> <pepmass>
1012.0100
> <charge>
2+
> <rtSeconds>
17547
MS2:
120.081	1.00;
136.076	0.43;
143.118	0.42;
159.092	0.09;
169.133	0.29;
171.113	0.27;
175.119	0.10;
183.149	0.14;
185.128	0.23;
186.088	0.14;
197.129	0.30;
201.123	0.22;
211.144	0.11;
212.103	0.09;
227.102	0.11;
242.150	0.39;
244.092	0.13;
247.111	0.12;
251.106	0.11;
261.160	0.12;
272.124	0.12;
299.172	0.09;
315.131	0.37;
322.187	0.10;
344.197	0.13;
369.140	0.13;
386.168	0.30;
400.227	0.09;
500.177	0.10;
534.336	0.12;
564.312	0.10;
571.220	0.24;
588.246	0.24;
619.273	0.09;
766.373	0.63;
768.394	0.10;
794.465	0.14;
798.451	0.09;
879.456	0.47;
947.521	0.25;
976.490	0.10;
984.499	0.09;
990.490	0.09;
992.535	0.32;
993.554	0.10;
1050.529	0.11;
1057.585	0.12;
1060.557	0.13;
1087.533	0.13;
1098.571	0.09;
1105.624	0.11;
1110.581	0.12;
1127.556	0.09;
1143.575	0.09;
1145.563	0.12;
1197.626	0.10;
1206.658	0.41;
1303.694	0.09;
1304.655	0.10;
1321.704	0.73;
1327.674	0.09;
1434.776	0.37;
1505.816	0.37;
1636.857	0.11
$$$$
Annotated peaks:
  175.12 y1 +R
  322.19 y2 +F
  564.31 y4 +EL
  766.37 y6 +SD
  879.46 y7 +I
  992.54 y8 +L
  1105.62 y9 +L
  1206.66 y10 +T
  1321.70 y11 +D
  1434.78 y12 +I
  1505.82 y13 +A
  1636.86 y14 +M
  186.09 b2 +AN
  315.13 b3 +E
  386.17 b4 +A
  588.25 b6 +MA
  1143.58 b11
  1303.69 y11-H2O
  1304.66 y11-NH3
  369.14 b4-NH3
  500.18 b5-NH3
  571.22 b6-NH3
  185.13 int(AI)
  201.12 int(IS)
  244.09 int(NE)
  261.16 int(LF)
  120.08 imm(F)
Peptide: ANEAMAIDTLLISDELFR selected as M+1
Assignment confidence: good
Formula: C88H144N22O30S
Share of listed intensity explained: 57%
Cleavages seen: 14 of 17
Protein: Protein pelota homolog (PELO, Q9BRX2)
Position in protein: 302-319
Measured neutral mass: 2022.005 Da (M+1 peak)
Stretches of unproven order: A1-N2, S13-D14, E15-L16

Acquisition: The sample was sourced from Homo sapiens. The sample: material: cells; time: 32 h chase. Enzyme: trypsin. The spectra were recorded with HCD fragmentation.